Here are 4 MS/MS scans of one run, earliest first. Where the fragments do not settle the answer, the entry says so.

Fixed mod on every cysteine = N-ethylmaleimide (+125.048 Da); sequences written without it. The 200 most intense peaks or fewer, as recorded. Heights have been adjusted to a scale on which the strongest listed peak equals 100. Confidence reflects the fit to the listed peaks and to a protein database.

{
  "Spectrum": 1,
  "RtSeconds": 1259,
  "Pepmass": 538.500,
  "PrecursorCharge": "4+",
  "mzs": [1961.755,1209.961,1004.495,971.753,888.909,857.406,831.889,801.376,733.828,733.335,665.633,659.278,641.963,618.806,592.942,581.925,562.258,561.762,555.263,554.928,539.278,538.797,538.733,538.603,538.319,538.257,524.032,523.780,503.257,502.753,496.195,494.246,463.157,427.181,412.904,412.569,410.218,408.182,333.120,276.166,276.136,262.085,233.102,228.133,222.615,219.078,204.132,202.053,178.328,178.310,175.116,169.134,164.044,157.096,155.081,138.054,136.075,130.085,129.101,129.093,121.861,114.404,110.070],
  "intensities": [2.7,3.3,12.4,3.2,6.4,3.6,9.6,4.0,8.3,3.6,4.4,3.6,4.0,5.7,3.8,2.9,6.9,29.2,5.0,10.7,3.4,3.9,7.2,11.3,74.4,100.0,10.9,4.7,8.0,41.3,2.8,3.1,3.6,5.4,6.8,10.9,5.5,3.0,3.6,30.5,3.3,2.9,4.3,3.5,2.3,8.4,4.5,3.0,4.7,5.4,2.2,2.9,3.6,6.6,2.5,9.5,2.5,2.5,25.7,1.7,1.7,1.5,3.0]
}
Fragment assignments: none
Hits: unassigned
Observed mass: 2149.971 Da

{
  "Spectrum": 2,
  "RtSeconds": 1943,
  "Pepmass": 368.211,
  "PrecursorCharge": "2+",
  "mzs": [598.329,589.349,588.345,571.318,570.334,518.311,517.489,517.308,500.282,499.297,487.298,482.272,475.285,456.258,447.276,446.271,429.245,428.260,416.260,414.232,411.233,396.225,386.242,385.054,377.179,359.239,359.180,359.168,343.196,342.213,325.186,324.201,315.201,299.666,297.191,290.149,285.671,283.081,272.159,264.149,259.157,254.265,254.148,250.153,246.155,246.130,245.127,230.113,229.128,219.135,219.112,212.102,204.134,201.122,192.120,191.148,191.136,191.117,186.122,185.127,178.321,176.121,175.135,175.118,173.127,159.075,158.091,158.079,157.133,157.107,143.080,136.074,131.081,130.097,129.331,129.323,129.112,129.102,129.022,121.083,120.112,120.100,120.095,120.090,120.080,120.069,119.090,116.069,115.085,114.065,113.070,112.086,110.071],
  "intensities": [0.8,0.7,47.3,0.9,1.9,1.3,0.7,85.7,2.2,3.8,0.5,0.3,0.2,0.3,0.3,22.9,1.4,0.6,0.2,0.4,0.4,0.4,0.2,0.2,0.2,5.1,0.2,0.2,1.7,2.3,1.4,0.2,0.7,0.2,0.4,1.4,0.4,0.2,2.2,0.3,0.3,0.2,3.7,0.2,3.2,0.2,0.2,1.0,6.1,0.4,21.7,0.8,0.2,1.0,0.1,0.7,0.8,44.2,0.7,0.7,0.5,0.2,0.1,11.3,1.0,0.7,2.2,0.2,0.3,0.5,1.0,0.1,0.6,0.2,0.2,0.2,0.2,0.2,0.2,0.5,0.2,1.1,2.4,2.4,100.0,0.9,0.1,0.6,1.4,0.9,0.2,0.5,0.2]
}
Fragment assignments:
Imm-F: 120.080
y5: 517.308
y6: 588.345
a2: 191.117
y4: 446.271
b2: 219.112
y1: 175.118
y2-NH3: 229.128
y3: 359.239
y5-H2O: 499.297
int ASL-H2O: 254.148
y2: 246.155
y3-NH3: 342.213
y5-NH3: 500.282
int ASL: 272.159
y1-NH3: 158.091
y6-H2O: 570.334
int AASL: 343.196
y4-NH3: 429.245
b3: 290.149
int AA-CO: 115.085
y5 isotope: 518.311
int AA: 143.080
int AAS: 230.113
int SL-CO: 173.127
int SL: 201.122
y6-NH3: 571.318
int AAS-H2O: 212.102
int LA: 185.127
int AS: 159.075
y6 isotope: 589.349
y4-H2O: 428.260
int AS-CO: 131.081
Imm-R-NH3: 112.086
y1-H2O: 157.107
y6-H2O^2: 285.671
y4 isotope: 447.276
int LA-CO: 157.133
y5^2: 259.157
y5-H2O^2: 250.153
b4-H2O: 359.168
b4: 377.179
Imm-R: 129.112
y1 isotope: 176.121
a2 isotope: 192.120
Hits:
1. FAASLAR (near certain, 98%)
PTMs: none | Observed mass: 734.407 Da

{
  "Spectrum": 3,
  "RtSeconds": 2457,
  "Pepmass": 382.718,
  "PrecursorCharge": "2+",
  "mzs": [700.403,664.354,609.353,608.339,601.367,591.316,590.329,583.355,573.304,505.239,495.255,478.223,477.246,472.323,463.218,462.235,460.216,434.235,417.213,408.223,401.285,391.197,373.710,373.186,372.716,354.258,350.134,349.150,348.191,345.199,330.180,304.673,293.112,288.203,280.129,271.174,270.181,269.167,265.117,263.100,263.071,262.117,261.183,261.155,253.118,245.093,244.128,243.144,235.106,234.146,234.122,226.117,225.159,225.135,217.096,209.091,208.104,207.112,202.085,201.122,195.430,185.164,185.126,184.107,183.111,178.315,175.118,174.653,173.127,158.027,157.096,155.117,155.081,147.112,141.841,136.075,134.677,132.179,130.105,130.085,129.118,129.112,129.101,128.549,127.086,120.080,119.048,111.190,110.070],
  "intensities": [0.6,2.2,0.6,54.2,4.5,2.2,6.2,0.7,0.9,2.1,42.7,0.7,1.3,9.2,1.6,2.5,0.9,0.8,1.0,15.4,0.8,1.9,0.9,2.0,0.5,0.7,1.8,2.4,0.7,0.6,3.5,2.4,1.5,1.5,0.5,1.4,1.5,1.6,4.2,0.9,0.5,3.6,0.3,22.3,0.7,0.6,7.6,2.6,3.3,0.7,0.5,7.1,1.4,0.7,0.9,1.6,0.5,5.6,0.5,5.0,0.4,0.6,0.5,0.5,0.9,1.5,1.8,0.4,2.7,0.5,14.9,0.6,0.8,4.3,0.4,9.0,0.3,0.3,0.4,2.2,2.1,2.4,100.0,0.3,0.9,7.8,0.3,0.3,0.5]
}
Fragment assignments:
a2: 129.101
y5: 608.339
y4: 495.255
y2: 261.155
y3: 408.223
b2: 157.096
Imm-F: 120.080
y2-NH3: 244.128
y5-H2O: 590.329
int SF-CO: 207.112
int LS: 201.122
y1: 147.112
int FN: 262.117
int LSF-H2O: 330.180
int SF: 235.106
int LS-CO: 173.127
y2-H2O: 243.144
int LSFN: 462.235
int SFN: 349.150
y5^2: 304.673
y5-NH3: 591.316
y1-NH3: 130.085
y3-NH3: 391.197
b3: 270.181
y4-H2O: 477.246
parent-H2O^2: 373.710
int LS-H2O: 183.111
int SF-H2O: 217.096
y4-NH3: 478.223
int LSF: 348.191
y6-H2O^2: 345.199
int FN-CO: 234.122
Hits:
1. GVLSFNK (likely, 80%)
Observed mass: 763.421 Da

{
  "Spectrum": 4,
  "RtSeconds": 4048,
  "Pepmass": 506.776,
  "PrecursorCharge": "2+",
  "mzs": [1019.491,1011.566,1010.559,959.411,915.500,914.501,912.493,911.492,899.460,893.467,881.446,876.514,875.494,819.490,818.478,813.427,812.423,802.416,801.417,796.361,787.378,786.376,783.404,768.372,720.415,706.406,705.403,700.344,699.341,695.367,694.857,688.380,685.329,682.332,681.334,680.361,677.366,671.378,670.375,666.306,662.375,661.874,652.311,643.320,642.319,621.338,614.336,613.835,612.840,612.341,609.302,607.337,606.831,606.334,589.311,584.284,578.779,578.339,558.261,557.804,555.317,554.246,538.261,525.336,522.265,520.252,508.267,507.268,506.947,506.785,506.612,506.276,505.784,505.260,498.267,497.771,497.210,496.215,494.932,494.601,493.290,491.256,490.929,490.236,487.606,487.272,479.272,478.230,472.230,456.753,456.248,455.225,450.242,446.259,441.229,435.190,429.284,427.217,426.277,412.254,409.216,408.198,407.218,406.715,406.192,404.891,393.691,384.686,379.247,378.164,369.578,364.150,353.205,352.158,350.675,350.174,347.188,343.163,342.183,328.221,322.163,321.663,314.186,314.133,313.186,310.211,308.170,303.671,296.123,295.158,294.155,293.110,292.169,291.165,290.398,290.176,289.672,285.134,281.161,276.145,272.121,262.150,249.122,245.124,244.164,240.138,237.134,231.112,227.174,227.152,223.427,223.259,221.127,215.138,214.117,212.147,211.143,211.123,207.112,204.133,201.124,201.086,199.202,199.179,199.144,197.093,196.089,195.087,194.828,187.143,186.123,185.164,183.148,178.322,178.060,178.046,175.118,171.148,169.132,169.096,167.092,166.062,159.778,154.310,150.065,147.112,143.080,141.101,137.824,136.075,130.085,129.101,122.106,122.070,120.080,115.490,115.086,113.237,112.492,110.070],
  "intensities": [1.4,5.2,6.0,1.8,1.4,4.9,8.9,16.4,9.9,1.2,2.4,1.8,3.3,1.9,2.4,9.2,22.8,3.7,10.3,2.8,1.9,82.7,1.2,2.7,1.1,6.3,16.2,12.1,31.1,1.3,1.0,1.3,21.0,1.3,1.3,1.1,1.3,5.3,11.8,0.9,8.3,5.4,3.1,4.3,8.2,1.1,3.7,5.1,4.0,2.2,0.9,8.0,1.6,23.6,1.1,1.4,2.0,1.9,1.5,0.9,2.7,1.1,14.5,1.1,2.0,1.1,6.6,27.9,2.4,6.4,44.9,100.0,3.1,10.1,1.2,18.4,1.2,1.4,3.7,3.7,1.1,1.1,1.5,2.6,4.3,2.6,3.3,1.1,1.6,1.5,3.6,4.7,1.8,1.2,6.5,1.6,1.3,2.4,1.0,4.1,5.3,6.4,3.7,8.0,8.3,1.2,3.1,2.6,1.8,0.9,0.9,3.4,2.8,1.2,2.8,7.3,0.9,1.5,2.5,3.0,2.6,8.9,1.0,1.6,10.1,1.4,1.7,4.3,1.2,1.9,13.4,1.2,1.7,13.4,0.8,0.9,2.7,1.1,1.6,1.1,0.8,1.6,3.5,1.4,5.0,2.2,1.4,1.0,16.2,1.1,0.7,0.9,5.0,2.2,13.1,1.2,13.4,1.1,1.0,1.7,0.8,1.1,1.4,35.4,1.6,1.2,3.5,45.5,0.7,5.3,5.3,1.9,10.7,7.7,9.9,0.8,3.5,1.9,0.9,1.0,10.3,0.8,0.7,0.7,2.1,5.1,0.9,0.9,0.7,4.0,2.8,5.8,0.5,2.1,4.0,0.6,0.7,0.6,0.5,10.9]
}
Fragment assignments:
y6: 786.376
a2: 199.179
y5: 685.329
parent-H2O^2: 497.771
b2: 227.174
y4: 538.261
y7: 899.460
y7-H2O^2: 441.229
y3: 409.216
Imm-F: 120.080
y1: 175.118
int EFS: 364.150
y6^2: 393.691
b3: 328.221
y6-H2O: 768.372
y6-H2O^2: 384.686
y7-H2O: 881.446
y6 isotope: 787.378
y2: 262.150
y5^2: 343.163
b3-H2O: 310.211
y2-NH3: 245.124
y4-H2O: 520.252
int TFE: 378.164
Hits:
1. LLTFEFSR (near certain, 98%)
PTMs: none | Observed mass: 1011.537 Da
Probable co-eluting peptide: GHVNVVVIGHVDSGK (3+), giving y1 147.112, b2 195.087, y2 204.133, y3 291.165, b3 294.155, y4 406.192, b4 408.198, y5 505.260, b5 507.268, b6 606.334, y6 642.319, y7 699.341, b7 705.403, y8 812.423, y9 911.492, y10 1010.559

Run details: Species listed for the study: Yarrowia lipolytica and Rhodotorula toruloides. Conditions of this sample: strain: IFO0880; material: cells; method: label-free data-dependent acquisition, Orbitrap Fusion Lumos. Digestion was done with trypsin. Ion dissociation was performed by HCD.